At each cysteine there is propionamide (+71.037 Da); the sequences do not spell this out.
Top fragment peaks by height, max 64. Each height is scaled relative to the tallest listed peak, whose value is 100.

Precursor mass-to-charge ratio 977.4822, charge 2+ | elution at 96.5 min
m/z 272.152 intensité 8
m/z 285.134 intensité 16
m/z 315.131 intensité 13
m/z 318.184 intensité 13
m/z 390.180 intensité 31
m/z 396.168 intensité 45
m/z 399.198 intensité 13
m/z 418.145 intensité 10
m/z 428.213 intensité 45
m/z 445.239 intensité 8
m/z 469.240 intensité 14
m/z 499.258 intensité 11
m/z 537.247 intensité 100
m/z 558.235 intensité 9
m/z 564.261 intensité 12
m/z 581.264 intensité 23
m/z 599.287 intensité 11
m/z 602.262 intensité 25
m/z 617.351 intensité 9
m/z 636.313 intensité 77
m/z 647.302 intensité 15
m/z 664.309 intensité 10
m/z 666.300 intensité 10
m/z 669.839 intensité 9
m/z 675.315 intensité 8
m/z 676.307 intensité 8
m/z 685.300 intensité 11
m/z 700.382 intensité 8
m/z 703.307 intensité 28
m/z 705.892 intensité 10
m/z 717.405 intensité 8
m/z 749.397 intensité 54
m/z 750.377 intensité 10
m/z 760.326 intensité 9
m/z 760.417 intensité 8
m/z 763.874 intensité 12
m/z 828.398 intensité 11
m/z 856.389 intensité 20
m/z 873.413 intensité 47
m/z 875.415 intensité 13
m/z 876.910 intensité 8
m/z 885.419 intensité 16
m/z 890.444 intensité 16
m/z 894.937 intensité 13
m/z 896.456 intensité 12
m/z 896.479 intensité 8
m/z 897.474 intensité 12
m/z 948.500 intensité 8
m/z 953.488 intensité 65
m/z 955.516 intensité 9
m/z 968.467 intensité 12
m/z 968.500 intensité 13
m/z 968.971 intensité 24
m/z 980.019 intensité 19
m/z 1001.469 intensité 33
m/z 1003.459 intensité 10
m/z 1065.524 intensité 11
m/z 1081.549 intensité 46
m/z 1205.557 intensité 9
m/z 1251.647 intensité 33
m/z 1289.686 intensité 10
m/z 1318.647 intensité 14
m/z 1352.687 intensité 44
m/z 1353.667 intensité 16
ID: LADQCTGLQGFLVFHSF
Match confidence: confident
Also possible: none
PTMs: only the fixed ones
Matched intensity: 65%
Backbone bonds with an ion: 13 of 16
Order not fixed by the main ion series: L1-A2, D3-Q4, H15-S16
Annotated peaks: 537.247 y4; 636.313 y5; 953.488 y8; 749.397 y6; 873.413 b8; 1081.549 y9; 428.213 b4; 1352.687 y12; 1251.647 y11; 1001.469 b9; 390.180 y3; 703.307 b6; 602.262 b5; 968.971 p-NH3++; 856.389 b8-NH3; 285.134 int FH; 885.419 y15++; 1318.647 b12; 315.131 int ADQ; 894.937 b16++; 763.874 y13++; 968.467 p-H2O++; 896.456 y7; 685.300 b6-H2O; 1205.557 b11; 760.326 b7; 876.910 y15-NH3++; 675.315 a6

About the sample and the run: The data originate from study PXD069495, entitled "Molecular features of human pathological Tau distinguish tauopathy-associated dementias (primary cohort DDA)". Taxonomy: Homo sapiens. Sample details: material: cerebral cortex; clinical group: chronic traumatic encephalopathy; extract: sarkosyl-insoluble fraction. Proteins were digested with trypsin. Which instrument? timsTOF Pro.